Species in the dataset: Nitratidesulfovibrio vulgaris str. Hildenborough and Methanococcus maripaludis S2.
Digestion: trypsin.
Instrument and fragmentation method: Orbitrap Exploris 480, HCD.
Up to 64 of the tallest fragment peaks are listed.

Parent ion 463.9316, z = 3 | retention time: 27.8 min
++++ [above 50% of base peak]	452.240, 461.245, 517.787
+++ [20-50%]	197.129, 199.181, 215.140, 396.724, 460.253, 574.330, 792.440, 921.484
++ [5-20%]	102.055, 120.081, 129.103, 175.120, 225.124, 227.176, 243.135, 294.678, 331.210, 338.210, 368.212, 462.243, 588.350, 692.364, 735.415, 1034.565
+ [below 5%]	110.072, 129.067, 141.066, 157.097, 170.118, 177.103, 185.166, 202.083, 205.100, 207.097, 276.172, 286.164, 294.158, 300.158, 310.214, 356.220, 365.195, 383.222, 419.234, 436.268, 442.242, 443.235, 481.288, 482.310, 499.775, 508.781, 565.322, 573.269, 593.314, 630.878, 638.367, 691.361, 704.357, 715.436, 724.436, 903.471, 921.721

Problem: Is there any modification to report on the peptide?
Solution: No, none.

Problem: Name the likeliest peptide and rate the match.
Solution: {"ELIIEGFKEGVR": "99%"}

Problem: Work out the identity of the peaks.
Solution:
- 102.06: a1
- 120.08: Imm-F
- 129.10: int GV-CO
- 157.10: int GV
- 175.12: y1
- 177.10: int GF-CO
- 199.18: int LI-CO
- 205.10: int GF
- 215.14: a2
- 225.12: b2-H2O
- 227.18: int LI
- 243.14: b2
- 276.17: int FK
- 286.16: y5-NH3^2
- 294.68: y5^2
- 300.16: int IEG
- 331.21: y3
- 338.21: b3-H2O
- 356.22: b3
- 368.21: y6^2
- 383.22: y10^3
- 396.72: y7^2
- 442.24: y4-H2O
- 452.24: y8-H2O^2
- 460.25: y4
- 461.25: y8^2
- 508.78: y9-H2O^2
- 517.79: y9^2
- 565.32: y10-H2O^2
- 574.33: y10^2
- 588.35: y5
- 630.88: y11^2
- 735.42: y6
- 792.44: y7
- 903.47: y8-H2O
- 921.48: y8
- 1034.57: y9